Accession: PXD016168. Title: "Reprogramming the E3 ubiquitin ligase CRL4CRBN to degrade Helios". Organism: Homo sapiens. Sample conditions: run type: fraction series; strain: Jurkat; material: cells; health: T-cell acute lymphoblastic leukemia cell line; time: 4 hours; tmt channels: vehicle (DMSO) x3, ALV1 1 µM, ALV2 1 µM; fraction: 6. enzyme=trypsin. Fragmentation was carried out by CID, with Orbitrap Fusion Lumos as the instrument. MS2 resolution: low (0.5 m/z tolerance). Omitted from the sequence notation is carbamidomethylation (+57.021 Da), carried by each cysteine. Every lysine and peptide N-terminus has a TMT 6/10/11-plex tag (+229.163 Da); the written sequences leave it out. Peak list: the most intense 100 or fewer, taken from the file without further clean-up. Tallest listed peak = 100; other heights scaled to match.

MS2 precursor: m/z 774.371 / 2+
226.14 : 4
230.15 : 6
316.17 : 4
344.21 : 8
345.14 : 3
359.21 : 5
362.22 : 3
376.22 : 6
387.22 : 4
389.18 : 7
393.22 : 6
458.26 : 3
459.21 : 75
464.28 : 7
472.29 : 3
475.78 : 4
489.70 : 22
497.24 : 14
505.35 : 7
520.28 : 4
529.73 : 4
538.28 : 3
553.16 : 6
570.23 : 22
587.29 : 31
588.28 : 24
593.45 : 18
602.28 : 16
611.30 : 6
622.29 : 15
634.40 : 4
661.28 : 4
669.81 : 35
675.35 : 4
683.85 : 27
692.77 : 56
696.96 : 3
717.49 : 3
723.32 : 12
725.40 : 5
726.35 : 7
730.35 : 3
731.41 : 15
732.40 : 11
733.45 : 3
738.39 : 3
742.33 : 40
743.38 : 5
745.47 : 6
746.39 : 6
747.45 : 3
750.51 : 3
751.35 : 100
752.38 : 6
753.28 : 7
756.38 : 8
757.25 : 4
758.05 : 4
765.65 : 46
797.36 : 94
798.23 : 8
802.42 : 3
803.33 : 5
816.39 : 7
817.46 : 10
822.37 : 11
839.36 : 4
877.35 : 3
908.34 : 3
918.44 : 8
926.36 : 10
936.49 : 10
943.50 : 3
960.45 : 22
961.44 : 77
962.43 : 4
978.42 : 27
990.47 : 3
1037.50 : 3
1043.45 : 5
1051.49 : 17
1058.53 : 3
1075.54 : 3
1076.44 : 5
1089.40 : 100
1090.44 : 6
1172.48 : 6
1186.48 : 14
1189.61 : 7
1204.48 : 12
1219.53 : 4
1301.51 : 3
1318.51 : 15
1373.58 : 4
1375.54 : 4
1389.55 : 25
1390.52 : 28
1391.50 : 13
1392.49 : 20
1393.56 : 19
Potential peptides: {"NDYEARPQYY": 0.99}
PTMs: only the fixed ones
Formula: C67[13C]4H99N16[15N]O22
Monoisotopic mass: 1546.7255 Da
Backbone bonds with an ion: 9 of 9
Taxon: Homo sapiens
Precursor neutral mass: 1546.727 Da
Specificity: one end was not made by the enzyme
What each peak is:
- y2 +YY, 345.14
- y4 +PQ, 570.23
- y5 +R, 726.35
- y6 +A, 797.36
- y7 +E, 926.36
- y8 +Y, 1089.40
- y9 +D, 1204.48
- b1 +N, 344.21
- b2 +D, 459.21
- b3 +Y, 622.29
- b4 +E, 751.35
- b5 +A, 822.37
- b6 +R, 978.42
- b6(2+), 489.70
- b7 +P, 1075.54
- b8(2+) +Q, 602.28
- b9(2+) +Y, 683.85
- y4-17, 553.16
- y7-18, 908.34
- b6-18, 960.45
- b6-17, 961.44
- b7-17, 1058.53
- a1, 316.17
- a4, 723.32
- y9-18 or b8-17, 1186.48
- p-18(2+), 765.65
- b4 13C, 752.38
- y6 13C, 798.23
- b6-17 13C, 962.43
- y8 13C, 1090.44